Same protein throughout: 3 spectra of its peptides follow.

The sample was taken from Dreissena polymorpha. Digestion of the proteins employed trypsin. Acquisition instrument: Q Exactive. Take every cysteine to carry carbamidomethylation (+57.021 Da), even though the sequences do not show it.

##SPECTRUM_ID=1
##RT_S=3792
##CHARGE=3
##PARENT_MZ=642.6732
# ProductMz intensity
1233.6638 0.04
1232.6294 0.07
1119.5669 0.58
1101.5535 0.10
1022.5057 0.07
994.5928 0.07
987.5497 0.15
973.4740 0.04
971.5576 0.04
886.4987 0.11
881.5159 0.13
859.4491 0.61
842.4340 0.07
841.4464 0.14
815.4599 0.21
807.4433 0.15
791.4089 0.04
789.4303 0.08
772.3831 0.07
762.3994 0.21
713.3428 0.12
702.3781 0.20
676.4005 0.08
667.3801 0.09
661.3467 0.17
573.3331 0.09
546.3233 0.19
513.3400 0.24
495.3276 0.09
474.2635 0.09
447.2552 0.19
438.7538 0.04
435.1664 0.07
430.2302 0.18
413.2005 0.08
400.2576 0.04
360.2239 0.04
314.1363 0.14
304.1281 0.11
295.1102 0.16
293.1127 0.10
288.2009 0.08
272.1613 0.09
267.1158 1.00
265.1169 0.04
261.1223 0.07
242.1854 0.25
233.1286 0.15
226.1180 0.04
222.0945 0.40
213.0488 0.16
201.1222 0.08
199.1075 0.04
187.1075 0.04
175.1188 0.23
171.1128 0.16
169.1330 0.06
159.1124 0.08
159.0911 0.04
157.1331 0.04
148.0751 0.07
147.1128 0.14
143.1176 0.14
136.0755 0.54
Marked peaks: y1 at 147.1128; y3 at 360.2239; y4 at 447.2552; y5 at 546.3233; y6 at 661.3467; y7 at 762.3994; y8 at 859.4491; y8(2+) at 430.2302; y9 at 1022.5057; y10 at 1119.5669; b2 at 295.1102; b7 at 807.4433; y8-H2O at 841.4464; y8-NH3 at 842.4340; y10-H2O at 1101.5535; b4-H2O at 435.1664; b7-H2O at 789.4303; a2 at 267.1158; int(VS-CO) at 159.1124; int(PT-CO) at 171.1128; int(VS) at 187.1075; int(PT) at 199.1075; int(PY-CO) at 233.1286; int(LK) at 242.1854; int(PY) at 261.1223; int(SAL) at 272.1613; int(PTD) at 314.1363; int(SALK) at 400.2576; int(PTDV) at 413.2005; Imm-Y at 136.0755
Assignment: MYSALKIPYPTDVSNVK, firm

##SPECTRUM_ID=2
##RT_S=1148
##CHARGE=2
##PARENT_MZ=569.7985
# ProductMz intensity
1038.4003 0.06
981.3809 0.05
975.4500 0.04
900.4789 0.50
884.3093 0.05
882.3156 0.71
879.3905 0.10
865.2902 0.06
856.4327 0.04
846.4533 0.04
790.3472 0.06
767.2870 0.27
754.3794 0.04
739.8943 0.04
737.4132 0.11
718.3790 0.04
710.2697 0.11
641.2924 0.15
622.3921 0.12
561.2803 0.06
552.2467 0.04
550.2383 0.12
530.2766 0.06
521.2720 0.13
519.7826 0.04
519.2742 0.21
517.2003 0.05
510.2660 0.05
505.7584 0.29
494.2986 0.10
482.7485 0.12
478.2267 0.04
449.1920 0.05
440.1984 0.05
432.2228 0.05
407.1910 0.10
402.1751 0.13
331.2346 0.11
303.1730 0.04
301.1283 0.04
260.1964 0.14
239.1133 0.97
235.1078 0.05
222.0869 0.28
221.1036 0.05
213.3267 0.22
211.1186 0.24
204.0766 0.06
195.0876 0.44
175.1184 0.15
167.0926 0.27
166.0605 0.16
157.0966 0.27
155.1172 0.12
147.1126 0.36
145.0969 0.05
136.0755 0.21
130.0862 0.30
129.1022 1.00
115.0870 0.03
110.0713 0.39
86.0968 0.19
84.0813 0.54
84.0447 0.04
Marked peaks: y1 at 147.1126; y2 at 260.1964; y3 at 331.2346; y4 at 494.2986; y5 at 622.3921; y6 at 737.4132; y7 at 900.4789; y8(2+) at 519.2742; b2 at 239.1133; b3 at 402.1751; b4 at 517.2003; b7 at 879.3905; b7(2+) at 440.1984; y1-H2O at 129.1022; y1-NH3 at 130.0862; y8-H2O(2+) at 510.2660; b2-H2O at 221.1036; b6-H2O at 790.3472; b8-NH3 at 975.4500; a2 at 211.1186; parent-NH3(2+) at 561.2803; int(YA) at 235.1078; int(HY) at 301.1283; int(YDK) at 407.1910; int(DKYA) at 478.2267; Imm-K-NH3 at 84.0813; Imm-L/I at 86.0968; Imm-H at 110.0713; Imm-Y at 136.0755
Assignment: THYDKYALK, firm

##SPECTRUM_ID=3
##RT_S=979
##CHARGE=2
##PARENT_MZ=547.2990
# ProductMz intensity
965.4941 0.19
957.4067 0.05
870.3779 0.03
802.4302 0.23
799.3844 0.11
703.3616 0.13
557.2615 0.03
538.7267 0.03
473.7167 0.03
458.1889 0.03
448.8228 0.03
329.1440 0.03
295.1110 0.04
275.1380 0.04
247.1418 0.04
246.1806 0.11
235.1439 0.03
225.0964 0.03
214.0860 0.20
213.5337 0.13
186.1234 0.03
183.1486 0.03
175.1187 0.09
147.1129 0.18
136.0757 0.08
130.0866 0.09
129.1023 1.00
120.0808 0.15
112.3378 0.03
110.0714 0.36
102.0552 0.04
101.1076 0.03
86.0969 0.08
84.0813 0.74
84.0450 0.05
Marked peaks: y1 at 147.1129; y2 at 246.1806; y6 at 703.3616; y7 at 802.4302; y8 at 965.4941; y1-H2O at 129.1023; y1-NH3 at 130.0866; b2-NH3 at 275.1380; a1 at 101.1076; int(AEQ) at 329.1440; int(AEQE) at 458.1889; Imm-E-H2O at 84.0450; Imm-K-NH3 at 84.0813; Imm-E at 102.0552; Imm-Y at 136.0757
Assignment: KYVAEQEVK, firm

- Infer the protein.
  ATP synthase subunit d, mitochondrial (DPMN_025155, A0A9D4LQS5).

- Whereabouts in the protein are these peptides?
  THYDKYALK (33-41), MYSALKIPYPTDVSNVK (73-89), KYVAEQEVK (105-113).

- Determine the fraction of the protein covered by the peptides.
  35/224 residues (16%).